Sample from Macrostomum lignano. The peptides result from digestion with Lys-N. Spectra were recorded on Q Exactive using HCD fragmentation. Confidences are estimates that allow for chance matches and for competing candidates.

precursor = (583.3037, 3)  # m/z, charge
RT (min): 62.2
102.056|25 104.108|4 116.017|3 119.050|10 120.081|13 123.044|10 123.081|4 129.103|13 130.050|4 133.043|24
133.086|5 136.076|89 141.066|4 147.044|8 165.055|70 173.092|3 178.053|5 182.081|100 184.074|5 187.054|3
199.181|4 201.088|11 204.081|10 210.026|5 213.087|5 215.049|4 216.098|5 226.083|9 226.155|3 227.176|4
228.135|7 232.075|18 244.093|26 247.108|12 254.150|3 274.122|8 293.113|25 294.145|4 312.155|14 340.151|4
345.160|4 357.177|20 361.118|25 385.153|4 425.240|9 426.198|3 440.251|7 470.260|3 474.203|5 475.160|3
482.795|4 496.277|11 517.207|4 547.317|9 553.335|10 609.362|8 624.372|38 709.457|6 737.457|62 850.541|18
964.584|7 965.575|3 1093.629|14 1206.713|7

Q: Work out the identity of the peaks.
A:
ion	m/z
y1 +Y	182.081
b2 +KP	226.155
b4 +DV	440.251
b5 +L	553.335
b6 +A	624.372
b7 +L	737.457
b8 +I	850.541
b9 +N	964.584
b9(2+)	482.795
b10 +E	1093.629
b10(2+)	547.317
b11 +I	1206.713
y2-H2O	293.113
a7	709.457
internal AE-CO	173.092
internal LI-CO	199.181
internal AE	201.088
internal C[+57.0215]A-CO	204.081
internal PD	213.087
internal NE-CO	216.098
internal NE-H2O	226.083
internal LI	227.176
internal IN	228.135
internal C[+57.0215]A	232.075
internal NE	244.093
internal IC[+57.0215]	274.122
internal PDV	312.155
internal IC[+57.0215]A	345.160
internal INE	357.177
internal C[+57.0215]AE	361.118
internal PDVL	425.240
internal LINE	470.260
internal EIC[+57.0215]A	474.203
internal PDVLA	496.277
internal NEIC[+57.0215]	517.207
internal PDVLAL	609.362
immonium E	102.056
immonium C(cam)	133.043
immonium Y	136.076

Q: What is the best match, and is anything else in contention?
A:
* KPDVLALINEIC[+57.0215]AEY (0.99)

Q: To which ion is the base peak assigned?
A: The signal at m/z 182.081 corresponds to y1, namely the last residue (Y), charge 1+.

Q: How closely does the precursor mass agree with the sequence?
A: Computed m/z 583.3027, giving +1.7 ppm error.